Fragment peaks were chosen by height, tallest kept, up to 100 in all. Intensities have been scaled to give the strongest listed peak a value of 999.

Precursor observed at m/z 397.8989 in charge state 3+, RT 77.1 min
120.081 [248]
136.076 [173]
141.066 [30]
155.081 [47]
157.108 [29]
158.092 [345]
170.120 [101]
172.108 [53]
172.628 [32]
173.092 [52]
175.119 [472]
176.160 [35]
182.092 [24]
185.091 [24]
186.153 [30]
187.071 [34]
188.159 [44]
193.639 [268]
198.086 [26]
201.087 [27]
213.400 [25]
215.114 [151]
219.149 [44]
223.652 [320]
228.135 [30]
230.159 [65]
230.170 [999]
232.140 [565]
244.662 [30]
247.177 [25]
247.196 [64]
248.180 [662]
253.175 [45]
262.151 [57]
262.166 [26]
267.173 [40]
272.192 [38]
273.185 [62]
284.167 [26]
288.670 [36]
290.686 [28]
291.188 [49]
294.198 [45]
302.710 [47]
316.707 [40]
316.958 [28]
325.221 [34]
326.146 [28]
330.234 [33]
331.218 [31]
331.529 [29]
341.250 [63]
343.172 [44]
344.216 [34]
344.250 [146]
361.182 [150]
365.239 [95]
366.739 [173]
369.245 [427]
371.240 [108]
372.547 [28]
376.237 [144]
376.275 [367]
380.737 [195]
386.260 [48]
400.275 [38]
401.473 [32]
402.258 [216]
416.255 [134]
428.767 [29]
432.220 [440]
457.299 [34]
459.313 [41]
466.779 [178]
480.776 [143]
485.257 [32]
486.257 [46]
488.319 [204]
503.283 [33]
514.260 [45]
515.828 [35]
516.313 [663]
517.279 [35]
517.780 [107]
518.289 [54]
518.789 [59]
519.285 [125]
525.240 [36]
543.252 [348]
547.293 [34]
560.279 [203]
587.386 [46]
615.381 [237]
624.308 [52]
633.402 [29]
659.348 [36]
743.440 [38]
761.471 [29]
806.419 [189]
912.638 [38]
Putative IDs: {"(+229.16)-RFVQAEGR": "firm, 99%"}
Mods: a TMT 6/10/11-plex tag on the N-terminus | Chemical formula: C49[13C]4H87N16[15N]O14 | Monoisotopic mass: 1190.6723 Da | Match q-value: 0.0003 | Protein's organism: Homo sapiens | Measured neutral mass: 1190.675 Da
Identified fragments:
120.08 imm F
157.11 y1-H2O
158.09 y1-NH3
173.09 internal AE-CO
175.12 y1
187.07 internal EG
193.64 b1++
201.09 internal AE
215.11 y2-NH3
228.14 internal VQ
230.17 cleaved tag
232.14 y2
267.17 b2++
316.71 b3++
343.17 y3-H2O
361.18 y3
380.74 b4++
416.26 b5++
432.22 y4
480.78 b6++
516.31 b2-NH3
543.25 y5-NH3
560.28 y5
615.38 b3-NH3
659.35 y6
743.44 b4-NH3
806.42 y7

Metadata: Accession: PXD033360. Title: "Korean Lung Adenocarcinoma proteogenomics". Sample origin: Homo sapiens. Experimental condition: material: lung tissue; clinical group: never-smoker lung adenocarcinoma without EGFR or ALK alteration; extract: tryptic peptides, high-pH reversed-phase fraction, global proteome; fraction: 19. The proteins underwent trypsin digestion. Data were collected with HCD fragmentation on Q Exactive.